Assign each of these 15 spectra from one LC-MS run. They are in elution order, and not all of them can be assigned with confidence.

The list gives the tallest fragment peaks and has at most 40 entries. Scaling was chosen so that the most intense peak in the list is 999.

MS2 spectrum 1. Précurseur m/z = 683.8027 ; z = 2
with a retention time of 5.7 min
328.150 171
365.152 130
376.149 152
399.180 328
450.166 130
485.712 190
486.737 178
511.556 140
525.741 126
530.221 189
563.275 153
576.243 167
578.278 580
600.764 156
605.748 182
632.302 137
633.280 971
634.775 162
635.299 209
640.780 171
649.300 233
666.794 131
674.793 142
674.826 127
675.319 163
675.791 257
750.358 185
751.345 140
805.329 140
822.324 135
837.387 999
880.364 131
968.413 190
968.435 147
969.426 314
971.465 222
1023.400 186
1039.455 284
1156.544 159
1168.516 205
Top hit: TPEAMSTSGDKDK
Reliability: 0.99
Other possibilities: none found
Elemental formula: C54H91N15O24S
Bonds covered: 8 of 12
Matched peaks:
328.150 171 b3
365.152 130 n/a
376.149 152 n/a
399.180 328 b4
450.166 130 n/a
485.712 190 n/a
486.737 178 n/a
511.556 140 n/a
525.741 126 n/a
530.221 189 b5
563.275 153 n/a
576.243 167 y11-NH3++
578.278 580 n/a
600.764 156 n/a
605.748 182 n/a
632.302 137 n/a
633.280 971 y12++
634.775 162 n/a
635.299 209 n/a
640.780 171 n/a
649.300 233 y6
666.794 131 n/a
674.793 142 parent-H2O++
674.826 127 n/a
675.319 163 n/a
675.791 257 n/a
750.358 185 y7
751.345 140 n/a
805.329 140 b8
822.324 135 n/a
837.387 999 y8
880.364 131 n/a
968.413 190 n/a
968.435 147 y9
969.426 314 n/a
971.465 222 n/a
1023.400 186 n/a
1039.455 284 y10
1156.544 159 n/a
1168.516 205 y11

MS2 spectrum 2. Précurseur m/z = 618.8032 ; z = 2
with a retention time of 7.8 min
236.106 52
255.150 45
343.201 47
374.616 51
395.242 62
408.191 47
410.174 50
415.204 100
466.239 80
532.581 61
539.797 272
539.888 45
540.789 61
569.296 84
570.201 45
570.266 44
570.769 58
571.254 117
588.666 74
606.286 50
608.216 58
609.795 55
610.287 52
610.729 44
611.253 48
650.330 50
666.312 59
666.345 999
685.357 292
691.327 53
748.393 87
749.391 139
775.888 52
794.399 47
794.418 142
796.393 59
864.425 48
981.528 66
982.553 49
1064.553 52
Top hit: YAAHQPPEAPR
Reliability: 0.80
Other possibilities: none found
Matched peaks:
236.106 52 n/a
255.150 45 n/a
343.201 47 y3
374.616 51 n/a
395.242 62 n/a
408.191 47 internal AAHQ
410.174 50 n/a
415.204 100 n/a
466.239 80 y8++
532.581 61 n/a
539.797 272 n/a
539.888 45 n/a
540.789 61 n/a
569.296 84 y5
570.201 45 n/a
570.266 44 n/a
570.769 58 n/a
571.254 117 b5
588.666 74 n/a
606.286 50 n/a
608.216 58 n/a
609.795 55 parent-H2O++
610.287 52 parent-NH3++
610.729 44 n/a
611.253 48 n/a
650.330 50 n/a
666.312 59 n/a
666.345 999 y6
685.357 292 n/a
691.327 53 n/a
748.393 87 n/a
749.391 139 n/a
775.888 52 n/a
794.399 47 n/a
794.418 142 y7
796.393 59 n/a
864.425 48 n/a
981.528 66 n/a
982.553 49 n/a
1064.553 52 n/a

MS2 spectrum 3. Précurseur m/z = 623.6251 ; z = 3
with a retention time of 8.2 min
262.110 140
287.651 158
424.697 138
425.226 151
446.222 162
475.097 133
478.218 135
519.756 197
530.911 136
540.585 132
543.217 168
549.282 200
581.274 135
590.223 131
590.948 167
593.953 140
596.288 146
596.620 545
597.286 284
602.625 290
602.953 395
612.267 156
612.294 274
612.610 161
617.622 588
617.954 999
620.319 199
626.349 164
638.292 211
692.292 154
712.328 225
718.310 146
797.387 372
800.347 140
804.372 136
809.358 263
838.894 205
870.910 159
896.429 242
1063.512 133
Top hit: QM(ox)S(-h2o)QRESKEFADSISK
Reliability: 0.15
Other possibilities: QM(ox)SQRES(-h2o)KEFADSISK, probability 0.15; QM(ox)SQRE(-h2o)SKEFADSISK, probability 0.10
The site of the modification is ambiguous.
Matched peaks, assuming the first:
262.110 140 n/a
287.651 158 n/a
424.697 138 n/a
425.226 151 n/a
446.222 162 n/a
475.097 133 n/a
478.218 135 b8-H2O++
519.756 197 n/a
530.911 136 n/a
540.585 132 n/a
543.217 168 n/a
549.282 200 y5
581.274 135 n/a
590.223 131 n/a
590.948 167 n/a
593.953 140 n/a
596.288 146 n/a
596.620 545 n/a
597.286 284 n/a
602.625 290 n/a
602.953 395 n/a
612.267 156 n/a
612.294 274 y11-NH3++
612.610 161 n/a
617.622 588 parent-H2O+++
617.954 999 parent-NH3+++
620.319 199 y6
626.349 164 n/a
638.292 211 n/a
692.292 154 n/a
712.328 225 n/a
718.310 146 b12++
797.387 372 y14++
800.347 140 n/a
804.372 136 n/a
809.358 263 b14-H2O++
838.894 205 n/a
870.910 159 y15++
896.429 242 y8
1063.512 133 n/a

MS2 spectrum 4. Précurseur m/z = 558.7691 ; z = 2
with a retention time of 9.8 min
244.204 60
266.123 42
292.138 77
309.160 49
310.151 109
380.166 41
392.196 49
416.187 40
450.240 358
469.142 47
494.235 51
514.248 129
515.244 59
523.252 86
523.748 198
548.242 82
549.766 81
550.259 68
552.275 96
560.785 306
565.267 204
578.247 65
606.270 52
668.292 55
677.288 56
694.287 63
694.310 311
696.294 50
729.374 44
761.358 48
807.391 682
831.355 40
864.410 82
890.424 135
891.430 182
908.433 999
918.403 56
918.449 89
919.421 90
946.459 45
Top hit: AHTLEDFQR
Reliability: 0.99
Other possibilities: none found
Elemental formula: C48H73N15O16
Bonds covered: 6 of 8
Matched peaks:
244.204 60 n/a
266.123 42 n/a
292.138 77 b3-H2O
309.160 49 n/a
310.151 109 b3
380.166 41 n/a
392.196 49 n/a
416.187 40 n/a
450.240 358 y3
469.142 47 n/a
494.235 51 n/a
514.248 129 y8-H2O++
515.244 59 n/a
523.252 86 y8++
523.748 198 n/a
548.242 82 y4-NH3
549.766 81 parent-H2O++
550.259 68 parent-NH3++
552.275 96 b5
560.785 306 n/a
565.267 204 y4
578.247 65 n/a
606.270 52 n/a
668.292 55 n/a
677.288 56 y5-NH3
694.287 63 n/a
694.310 311 y5
696.294 50 n/a
729.374 44 n/a
761.358 48 n/a
807.391 682 y6
831.355 40 n/a
864.410 82 n/a
890.424 135 y7-H2O
891.430 182 n/a
908.433 999 y7
918.403 56 n/a
918.449 89 n/a
919.421 90 n/a
946.459 45 n/a

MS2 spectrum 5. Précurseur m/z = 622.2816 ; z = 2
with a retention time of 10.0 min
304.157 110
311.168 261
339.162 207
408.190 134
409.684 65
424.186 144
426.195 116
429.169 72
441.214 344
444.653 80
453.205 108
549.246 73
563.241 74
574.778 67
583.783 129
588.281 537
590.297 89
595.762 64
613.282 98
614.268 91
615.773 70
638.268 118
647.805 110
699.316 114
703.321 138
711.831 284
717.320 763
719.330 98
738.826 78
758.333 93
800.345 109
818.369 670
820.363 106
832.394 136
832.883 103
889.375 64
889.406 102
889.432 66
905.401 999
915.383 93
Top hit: (pyro)-ENISTEFHER
Reliability: 0.75
Other possibilities: none found
Matched peaks:
304.157 110 y2
311.168 261 a3
339.162 207 b3
408.190 134 n/a
409.684 65 y6++
424.186 144 y3-NH3
426.195 116 b4
429.169 72 n/a
441.214 344 y3
444.653 80 n/a
453.205 108 y7++
549.246 73 n/a
563.241 74 n/a
574.778 67 n/a
583.783 129 n/a
588.281 537 y4
590.297 89 n/a
595.762 64 n/a
613.282 98 parent-H2O++
614.268 91 n/a
615.773 70 n/a
638.268 118 b6-H2O
647.805 110 n/a
699.316 114 y5-H2O
703.321 138 n/a
711.831 284 n/a
717.320 763 y5
719.330 98 n/a
738.826 78 n/a
758.333 93 n/a
800.345 109 n/a
818.369 670 y6
820.363 106 n/a
832.394 136 n/a
832.883 103 n/a
889.375 64 n/a
889.406 102 n/a
889.432 66 n/a
905.401 999 y7
915.383 93 n/a

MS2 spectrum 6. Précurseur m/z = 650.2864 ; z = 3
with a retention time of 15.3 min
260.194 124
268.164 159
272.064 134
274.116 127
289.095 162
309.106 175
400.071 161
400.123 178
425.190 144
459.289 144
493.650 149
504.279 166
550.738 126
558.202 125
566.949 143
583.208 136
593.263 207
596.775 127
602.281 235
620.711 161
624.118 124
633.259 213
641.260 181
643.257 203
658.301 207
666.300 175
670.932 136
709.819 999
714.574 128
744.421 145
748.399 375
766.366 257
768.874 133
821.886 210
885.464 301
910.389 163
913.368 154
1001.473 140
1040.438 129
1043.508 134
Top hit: EC(cam)QISQC(cam)GTHTVC(cam)QLK
Reliability: 0.90
Other possibilities: none found
Elemental formula: C77H129N25O28S3
Bonds covered: 8 of 15
Matched peaks:
260.194 124 y2
268.164 159 n/a
272.064 134 b2-H2O
274.116 127 n/a
289.095 162 internal C(cam)Q
309.106 175 n/a
400.071 161 n/a
400.123 178 b3-H2O
425.190 144 n/a
459.289 144 n/a
493.650 149 n/a
504.279 166 n/a
550.738 126 n/a
558.202 125 n/a
566.949 143 n/a
583.208 136 n/a
593.263 207 n/a
596.775 127 n/a
602.281 235 y10++
620.711 161 n/a
624.118 124 n/a
633.259 213 n/a
641.260 181 n/a
643.257 203 b11-NH3++
658.301 207 n/a
666.300 175 y11++
670.932 136 n/a
709.819 999 y12++
714.574 128 n/a
744.421 145 n/a
748.399 375 y6
766.366 257 y13++
768.874 133 n/a
821.886 210 y14-NH3++
885.464 301 y7
910.389 163 n/a
913.368 154 n/a
1001.473 140 n/a
1040.438 129 n/a
1043.508 134 y9

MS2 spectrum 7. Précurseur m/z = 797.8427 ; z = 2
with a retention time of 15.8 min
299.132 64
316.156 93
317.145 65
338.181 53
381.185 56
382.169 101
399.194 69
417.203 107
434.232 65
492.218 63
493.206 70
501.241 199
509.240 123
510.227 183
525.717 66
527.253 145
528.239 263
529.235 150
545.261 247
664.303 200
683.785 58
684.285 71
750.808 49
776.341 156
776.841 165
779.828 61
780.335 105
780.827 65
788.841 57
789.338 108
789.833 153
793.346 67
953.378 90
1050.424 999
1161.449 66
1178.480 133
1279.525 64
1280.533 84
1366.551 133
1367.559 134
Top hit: (carb)-GKSTQPC(cam)EYYYR
Reliability: 0.60
Other possibilities: GK(carb)STQPC(cam)EYYYR, probability 0.30
The site of the modification is ambiguous.
Matched peaks, assuming the first:
299.132 64 b3-NH3
316.156 93 b3
317.145 65 internal STQ
338.181 53 y2
381.185 56 n/a
382.169 101 n/a
399.194 69 b4-H2O
417.203 107 b4
434.232 65 n/a
492.218 63 n/a
493.206 70 n/a
501.241 199 y3
509.240 123 n/a
510.227 183 n/a
525.717 66 y7++
527.253 145 b5-H2O
528.239 263 b5-NH3
529.235 150 n/a
545.261 247 b5
664.303 200 y4
683.785 58 y10++
684.285 71 y10++ isotope
750.808 49 n/a
776.341 156 n/a
776.841 165 n/a
779.828 61 n/a
780.335 105 n/a
780.827 65 n/a
788.841 57 parent-H2O++
789.338 108 parent-NH3++
789.833 153 parent-NH3++ isotope
793.346 67 y5
953.378 90 y6
1050.424 999 y7
1161.449 66 y8-NH3
1178.480 133 y8
1279.525 64 y9
1280.533 84 y9 isotope
1366.551 133 y10
1367.559 134 y10 isotope

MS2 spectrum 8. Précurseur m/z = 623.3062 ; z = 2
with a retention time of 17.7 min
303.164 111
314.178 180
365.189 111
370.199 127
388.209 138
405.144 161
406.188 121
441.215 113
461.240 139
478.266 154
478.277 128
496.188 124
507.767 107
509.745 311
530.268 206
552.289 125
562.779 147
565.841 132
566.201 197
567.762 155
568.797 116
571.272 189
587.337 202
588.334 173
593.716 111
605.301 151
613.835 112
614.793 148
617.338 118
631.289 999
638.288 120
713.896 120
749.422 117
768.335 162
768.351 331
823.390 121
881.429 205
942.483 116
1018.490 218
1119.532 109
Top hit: NIHLHPEEEK
Reliability: 0.70
Other possibilities: none found
Matched peaks:
303.164 111 n/a
314.178 180 n/a
365.189 111 b3
370.199 127 n/a
388.209 138 internal HLH
405.144 161 n/a
406.188 121 n/a
441.215 113 y7++
461.240 139 b4-NH3
478.266 154 n/a
478.277 128 b4
496.188 124 n/a
507.767 107 n/a
509.745 311 y8++
530.268 206 n/a
552.289 125 n/a
562.779 147 n/a
565.841 132 n/a
566.201 197 n/a
567.762 155 n/a
568.797 116 n/a
571.272 189 n/a
587.337 202 n/a
588.334 173 n/a
593.716 111 n/a
605.301 151 n/a
613.835 112 n/a
614.793 148 parent-NH3++
617.338 118 n/a
631.289 999 y5
638.288 120 n/a
713.896 120 n/a
749.422 117 n/a
768.335 162 n/a
768.351 331 y6
823.390 121 n/a
881.429 205 y7
942.483 116 n/a
1018.490 218 y8
1119.532 109 n/a

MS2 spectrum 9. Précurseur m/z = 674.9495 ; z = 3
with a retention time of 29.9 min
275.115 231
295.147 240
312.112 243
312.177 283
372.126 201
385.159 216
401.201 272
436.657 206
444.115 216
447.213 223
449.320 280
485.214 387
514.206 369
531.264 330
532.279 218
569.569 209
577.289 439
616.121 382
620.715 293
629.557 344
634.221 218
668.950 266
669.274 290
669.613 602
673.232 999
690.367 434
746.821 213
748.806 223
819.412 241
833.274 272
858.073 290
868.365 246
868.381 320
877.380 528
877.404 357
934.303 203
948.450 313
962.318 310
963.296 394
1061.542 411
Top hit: C(cam)QELC(cam)C(cam)E(-h2o)LEELQHHR
Reliability: 0.80
Other possibilities: C(cam)QE(-h2o)LC(cam)C(cam)ELEELQHHR, probability 0.10
The site of the modification is ambiguous.
Matched peaks, assuming the first:
275.115 231 n/a
295.147 240 y2-NH3
312.112 243 n/a
312.177 283 y2
372.126 201 n/a
385.159 216 n/a
401.201 272 y6-H2O++
436.657 206 n/a
444.115 216 n/a
447.213 223 n/a
449.320 280 n/a
485.214 387 n/a
514.206 369 b4-NH3
531.264 330 y8++
532.279 218 n/a
569.569 209 n/a
577.289 439 y4
616.121 382 n/a
620.715 293 n/a
629.557 344 n/a
634.221 218 n/a
668.950 266 parent-H2O+++
669.274 290 parent-NH3+++
669.613 602 parent-NH3+++ isotope
673.232 999 b5-H2O
690.367 434 y5
746.821 213 y11++
748.806 223 n/a
819.412 241 y6
833.274 272 b6-H2O
858.073 290 n/a
868.365 246 n/a
868.381 320 n/a
877.380 528 n/a
877.404 357 n/a
934.303 203 n/a
948.450 313 y7
962.318 310 b7
963.296 394 n/a
1061.542 411 y8

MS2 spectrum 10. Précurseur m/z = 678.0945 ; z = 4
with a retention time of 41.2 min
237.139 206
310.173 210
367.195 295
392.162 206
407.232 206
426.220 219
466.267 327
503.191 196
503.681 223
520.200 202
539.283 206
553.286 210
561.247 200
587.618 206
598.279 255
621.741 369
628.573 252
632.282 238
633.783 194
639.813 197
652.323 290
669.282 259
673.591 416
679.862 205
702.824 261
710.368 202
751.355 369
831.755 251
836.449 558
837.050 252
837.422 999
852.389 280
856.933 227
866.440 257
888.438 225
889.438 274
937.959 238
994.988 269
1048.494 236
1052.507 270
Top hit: SLGLHVNEEEQERPVGVLT(-h2o)SSVYGK
Reliability: 0.15
Other possibilities: SLGLHVNEEEQERPVGVLTS(-h2o)SVYGK, probability 0.10; SLGLHVNEEEQERPVGVLTSS(-h2o)VYGK, probability 0.10
The site of the modification is ambiguous.
Matched peaks, assuming the first:
237.139 206 n/a
310.173 210 n/a
367.195 295 y3
392.162 206 n/a
407.232 206 n/a
426.220 219 n/a
466.267 327 y4
503.191 196 n/a
503.681 223 n/a
520.200 202 n/a
539.283 206 n/a
553.286 210 n/a
561.247 200 n/a
587.618 206 n/a
598.279 255 n/a
621.741 369 n/a
628.573 252 n/a
632.282 238 n/a
633.783 194 n/a
639.813 197 n/a
652.323 290 n/a
669.282 259 n/a
673.591 416 parent-H2O++++
679.862 205 n/a
702.824 261 n/a
710.368 202 n/a
751.355 369 n/a
831.755 251 n/a
836.449 558 y8
837.050 252 n/a
837.422 999 n/a
852.389 280 n/a
856.933 227 n/a
866.440 257 n/a
888.438 225 n/a
889.438 274 n/a
937.959 238 n/a
994.988 269 y18++
1048.494 236 n/a
1052.507 270 n/a

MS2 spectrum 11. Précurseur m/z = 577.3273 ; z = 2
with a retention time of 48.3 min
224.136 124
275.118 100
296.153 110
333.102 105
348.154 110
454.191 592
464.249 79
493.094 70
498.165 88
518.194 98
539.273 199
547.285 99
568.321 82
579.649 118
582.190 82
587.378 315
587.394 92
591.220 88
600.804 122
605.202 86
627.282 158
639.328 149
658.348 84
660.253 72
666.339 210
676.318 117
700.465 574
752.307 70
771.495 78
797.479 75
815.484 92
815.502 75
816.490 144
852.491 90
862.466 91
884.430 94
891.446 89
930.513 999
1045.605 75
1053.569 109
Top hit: no confident match

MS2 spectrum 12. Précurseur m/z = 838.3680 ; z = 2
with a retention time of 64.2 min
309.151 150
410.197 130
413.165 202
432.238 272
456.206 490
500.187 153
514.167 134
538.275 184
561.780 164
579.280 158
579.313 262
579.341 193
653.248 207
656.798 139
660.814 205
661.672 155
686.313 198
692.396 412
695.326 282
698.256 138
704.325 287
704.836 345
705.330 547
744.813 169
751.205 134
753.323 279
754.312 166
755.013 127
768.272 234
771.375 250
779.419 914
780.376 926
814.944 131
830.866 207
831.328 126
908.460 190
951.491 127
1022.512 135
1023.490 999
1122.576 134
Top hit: AVSS(ph)EVDESLFGDIK
Reliability: 0.90
Other possibilities: AVS(ph)SEVDESLFGDIK, probability 0.05
The site of the modification is ambiguous.
Elemental formula: C69H111N16O30P
Bonds covered: 8 of 14
Matched peaks, assuming the first:
309.151 150 n/a
410.197 130 n/a
413.165 202 n/a
432.238 272 y4
456.206 490 b5-H3PO4
500.187 153 n/a
514.167 134 n/a
538.275 184 n/a
561.780 164 y10++
579.280 158 n/a
579.313 262 y5
579.341 193 n/a
653.248 207 b6
656.798 139 n/a
660.814 205 y12-H3PO4++
661.672 155 n/a
686.313 198 n/a
692.396 412 y6
695.326 282 n/a
698.256 138 n/a
704.325 287 y13-H3PO4++
704.836 345 n/a
705.330 547 n/a
744.813 169 y13-NH3++
751.205 134 n/a
753.323 279 y13++
754.312 166 n/a
755.013 127 n/a
768.272 234 b7
771.375 250 n/a
779.419 914 y7
780.376 926 n/a
814.944 131 n/a
830.866 207 n/a
831.328 126 n/a
908.460 190 y8
951.491 127 n/a
1022.512 135 n/a
1023.490 999 y9
1122.576 134 y10

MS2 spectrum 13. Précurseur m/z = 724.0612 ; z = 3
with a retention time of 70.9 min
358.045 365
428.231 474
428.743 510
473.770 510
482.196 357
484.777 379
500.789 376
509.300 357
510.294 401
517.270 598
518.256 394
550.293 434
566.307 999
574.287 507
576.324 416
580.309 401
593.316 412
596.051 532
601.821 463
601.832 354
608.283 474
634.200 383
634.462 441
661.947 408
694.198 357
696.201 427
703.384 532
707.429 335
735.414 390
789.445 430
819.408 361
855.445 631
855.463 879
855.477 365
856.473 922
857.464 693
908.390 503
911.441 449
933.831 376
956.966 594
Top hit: AHPQGLVLVTDAIPALGLGN(deam)GR
Reliability: 0.40
Other possibilities: none found
Matched peaks:
358.045 365 n/a
428.231 474 y9++
428.743 510 n/a
473.770 510 n/a
482.196 357 n/a
484.777 379 y10++
500.789 376 n/a
509.300 357 n/a
510.294 401 n/a
517.270 598 y5
518.256 394 n/a
550.293 434 n/a
566.307 999 b11++
574.287 507 y6
576.324 416 n/a
580.309 401 n/a
593.316 412 b12-NH3++
596.051 532 n/a
601.821 463 n/a
601.832 354 b12++
608.283 474 n/a
634.200 383 n/a
634.462 441 n/a
661.947 408 n/a
694.198 357 n/a
696.201 427 n/a
703.384 532 b7
707.429 335 n/a
735.414 390 n/a
789.445 430 n/a
819.408 361 n/a
855.445 631 n/a
855.463 879 y9
855.477 365 n/a
856.473 922 y9 isotope
857.464 693 n/a
908.390 503 n/a
911.441 449 n/a
933.831 376 n/a
956.966 594 n/a

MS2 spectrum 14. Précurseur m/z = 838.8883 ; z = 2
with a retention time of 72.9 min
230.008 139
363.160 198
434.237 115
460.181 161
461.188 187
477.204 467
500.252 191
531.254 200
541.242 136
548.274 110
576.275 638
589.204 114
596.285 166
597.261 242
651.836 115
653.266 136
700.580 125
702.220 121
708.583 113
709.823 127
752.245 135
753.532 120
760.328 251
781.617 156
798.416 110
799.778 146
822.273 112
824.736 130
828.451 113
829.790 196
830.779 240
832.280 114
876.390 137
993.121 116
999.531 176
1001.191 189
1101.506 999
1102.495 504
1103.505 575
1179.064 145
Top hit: SQFNVPMLYFMGDK
Reliability: 0.80
Other possibilities: none found
Matched peaks:
230.008 139 n/a
363.160 198 b3
434.237 115 n/a
460.181 161 b4-NH3
461.188 187 n/a
477.204 467 b4
500.252 191 n/a
531.254 200 n/a
541.242 136 n/a
548.274 110 a5
576.275 638 b5
589.204 114 n/a
596.285 166 n/a
597.261 242 y5
651.836 115 n/a
653.266 136 n/a
700.580 125 n/a
702.220 121 n/a
708.583 113 n/a
709.823 127 n/a
752.245 135 n/a
753.532 120 n/a
760.328 251 y6
781.617 156 n/a
798.416 110 n/a
799.778 146 n/a
822.273 112 n/a
824.736 130 n/a
828.451 113 n/a
829.790 196 n/a
830.779 240 n/a
832.280 114 n/a
876.390 137 n/a
993.121 116 n/a
999.531 176 n/a
1001.191 189 n/a
1101.506 999 y9
1102.495 504 n/a
1103.505 575 n/a
1179.064 145 n/a

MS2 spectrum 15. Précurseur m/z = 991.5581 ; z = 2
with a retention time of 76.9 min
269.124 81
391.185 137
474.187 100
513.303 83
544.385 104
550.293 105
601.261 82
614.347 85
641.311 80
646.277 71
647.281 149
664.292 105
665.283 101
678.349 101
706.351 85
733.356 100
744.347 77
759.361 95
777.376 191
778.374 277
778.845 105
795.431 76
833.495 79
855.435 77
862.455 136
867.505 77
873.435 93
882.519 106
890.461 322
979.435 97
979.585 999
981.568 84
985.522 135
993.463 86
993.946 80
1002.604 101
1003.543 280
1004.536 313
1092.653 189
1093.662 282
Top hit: TFAATDGLLLPGNPAIGILK
Reliability: 0.90
Other possibilities: none found
Elemental formula: C92H152N22O26
Bonds covered: 5 of 19
Matched peaks:
269.124 81 internal PGN
391.185 137 n/a
474.187 100 n/a
513.303 83 n/a
544.385 104 n/a
550.293 105 internal PGNPAI
601.261 82 n/a
614.347 85 n/a
641.311 80 n/a
646.277 71 b7-H2O
647.281 149 n/a
664.292 105 b7
665.283 101 n/a
678.349 101 n/a
706.351 85 n/a
733.356 100 n/a
744.347 77 n/a
759.361 95 b8-H2O
777.376 191 b8
778.374 277 n/a
778.845 105 n/a
795.431 76 n/a
833.495 79 n/a
855.435 77 n/a
862.455 136 n/a
867.505 77 y18++
873.435 93 n/a
882.519 106 n/a
890.461 322 b9
979.435 97 n/a
979.585 999 y10
981.568 84 n/a
985.522 135 n/a
993.463 86 n/a
993.946 80 n/a
1002.604 101 n/a
1003.543 280 b10
1004.536 313 n/a
1092.653 189 n/a
1093.662 282 n/a

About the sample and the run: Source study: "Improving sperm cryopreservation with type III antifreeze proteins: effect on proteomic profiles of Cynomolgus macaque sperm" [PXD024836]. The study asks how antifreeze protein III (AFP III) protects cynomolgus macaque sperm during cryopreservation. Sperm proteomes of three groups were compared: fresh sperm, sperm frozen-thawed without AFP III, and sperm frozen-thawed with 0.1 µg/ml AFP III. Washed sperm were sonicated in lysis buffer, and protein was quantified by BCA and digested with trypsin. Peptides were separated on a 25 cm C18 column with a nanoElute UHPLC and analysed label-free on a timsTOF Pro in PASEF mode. Recorded for this sample: organism: Macaca fascicularis; material: sperm. Proteins were digested with trypsin. Spectra were acquired on timsTOF Pro.